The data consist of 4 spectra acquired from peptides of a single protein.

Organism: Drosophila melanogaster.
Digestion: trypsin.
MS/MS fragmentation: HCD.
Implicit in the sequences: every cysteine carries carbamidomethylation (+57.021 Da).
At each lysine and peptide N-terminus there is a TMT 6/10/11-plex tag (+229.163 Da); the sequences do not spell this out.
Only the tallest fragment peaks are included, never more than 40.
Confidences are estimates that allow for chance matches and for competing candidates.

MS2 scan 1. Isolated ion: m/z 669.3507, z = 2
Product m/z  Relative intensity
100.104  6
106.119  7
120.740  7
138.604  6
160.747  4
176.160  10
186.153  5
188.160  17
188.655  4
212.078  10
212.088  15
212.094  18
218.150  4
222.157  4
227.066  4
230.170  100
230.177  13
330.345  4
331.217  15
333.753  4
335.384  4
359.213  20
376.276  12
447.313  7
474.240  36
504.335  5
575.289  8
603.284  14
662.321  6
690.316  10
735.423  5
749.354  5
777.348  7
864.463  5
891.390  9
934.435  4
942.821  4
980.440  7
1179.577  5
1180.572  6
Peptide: EDESSGGAK
Est. probability: 0.99
Fragment matches: 230.170: cleaved tag | 474.240: b2 | 359.213: b1 | 331.217: a1 | 603.284: b3 | 376.276: y1 | 690.316: b4 | 891.390: b7 | 575.289: a3 | 447.313: y2 | 777.348: b5 | 662.321: a4 | 504.335: y3 | 864.463: y7 | 735.423: y6 | 749.354: a5

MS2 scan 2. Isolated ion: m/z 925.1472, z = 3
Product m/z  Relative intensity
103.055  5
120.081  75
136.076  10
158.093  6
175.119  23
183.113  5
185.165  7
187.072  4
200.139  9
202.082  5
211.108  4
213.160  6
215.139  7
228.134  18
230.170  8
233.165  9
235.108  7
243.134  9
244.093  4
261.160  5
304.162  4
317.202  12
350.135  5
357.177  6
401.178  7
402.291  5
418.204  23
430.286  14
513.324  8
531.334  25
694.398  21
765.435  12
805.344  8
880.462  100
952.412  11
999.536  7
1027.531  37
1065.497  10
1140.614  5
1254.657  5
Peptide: SITYADFINLELVLFSNADNER
Est. probability: 0.99
Fragment matches: 880.462: b6 | 120.081: F immonium | 1027.531: b7 | 531.334: b3 | 418.204: y3 | 175.119: y1 | 694.398: b4 | 228.134: int(IN) | 430.286: b2 | 765.435: b5 | 317.202: b1 | 952.412: y8 | 136.076: Y immonium | 1065.497: y9 | 243.134: int(LE) | 200.139: int(IN-CO) | 233.165: int(FI-CO) | 805.344: y7 | 513.324: b3-H2O | 230.170: cleaved tag | 235.108: int(YA) | 401.178: y3-NH3 | 999.536: a7 | 185.165: int(LV-CO) | 215.139: int(IT) | 158.093: y1-NH3 | 357.177: int(NLE) | 213.160: int(LV) | 1254.657: b9 | 350.135: int(YAD) | 202.082: int(SN) | 402.291: a2 | 1140.614: b8 | 261.160: int(FI) | 304.162: y2 | 187.072: int(AD) | 244.093: int(NE)

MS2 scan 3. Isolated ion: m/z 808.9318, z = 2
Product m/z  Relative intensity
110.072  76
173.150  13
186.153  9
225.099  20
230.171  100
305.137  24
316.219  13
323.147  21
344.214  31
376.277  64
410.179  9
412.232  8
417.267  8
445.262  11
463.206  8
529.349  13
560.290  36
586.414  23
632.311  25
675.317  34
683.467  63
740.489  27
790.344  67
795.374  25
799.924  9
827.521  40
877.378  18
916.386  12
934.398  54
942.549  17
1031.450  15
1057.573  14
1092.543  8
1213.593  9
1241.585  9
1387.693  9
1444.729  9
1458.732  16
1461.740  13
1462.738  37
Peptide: NTDDDSGPPIK
Est. probability: 0.99
Fragment matches: 230.171: cleaved tag | 790.344: b5 | 376.277: y1 | 683.467: y4 | 934.398: b7 | 827.521: y6 | 560.290: b3 | 675.317: b4 | 344.214: b1 | 740.489: y5 | 586.414: y3 | 877.378: b6 | 942.549: y7 | 1031.450: b8 | 1057.573: y8 | 316.219: a1 | 916.386: b7-H2O | 445.262: b2 | 1241.585: b10 | 1213.593: a10 | 799.924: p-H2O++ | 417.267: a2

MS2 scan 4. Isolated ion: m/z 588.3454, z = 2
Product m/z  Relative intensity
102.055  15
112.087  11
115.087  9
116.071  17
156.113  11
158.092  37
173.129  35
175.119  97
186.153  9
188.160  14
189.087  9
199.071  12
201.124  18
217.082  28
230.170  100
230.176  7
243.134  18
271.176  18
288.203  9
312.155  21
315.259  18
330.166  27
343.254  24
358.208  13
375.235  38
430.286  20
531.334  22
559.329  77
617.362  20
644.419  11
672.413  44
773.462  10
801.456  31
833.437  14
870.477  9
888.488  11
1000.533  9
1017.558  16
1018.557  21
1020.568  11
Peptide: LSELESLR
Est. probability: 0.99
Fragment matches: 230.170: cleaved tag | 175.119: y1 | 559.329: b3 | 672.413: b4 | 375.235: y3 | 158.092: y1-NH3 | 173.129: int(SL-CO) | 801.456: b5 | 217.082: int(SE) | 330.166: int(SEL) | 343.254: b1 | 531.334: a3 | 312.155: int(SEL-H2O) | 430.286: b2 | 617.362: y5 | 271.176: y2-NH3 | 243.134: int(EL) | 315.259: a1 | 201.124: int(SL) | 102.055: E immonium | 833.437: y7 | 358.208: y3-NH3 | 199.071: int(SE-H2O) | 888.488: b6 | 644.419: a4 | 112.087: R-NH3 immonium | 773.462: a5 | 189.087: int(SE-CO) | 870.477: b6-H2O | 288.203: y2

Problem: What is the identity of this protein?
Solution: DNA topoisomerase 2 (Top2, P15348).

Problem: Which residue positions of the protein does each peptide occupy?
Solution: NTDDDSGPPIK (258-268), SITYADFINLELVLFSNADNER (672-693), LSELESLR (1150-1157), EDESSGGAK (1406-1414).

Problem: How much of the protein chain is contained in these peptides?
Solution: Covered residues: 50/1447 (3%).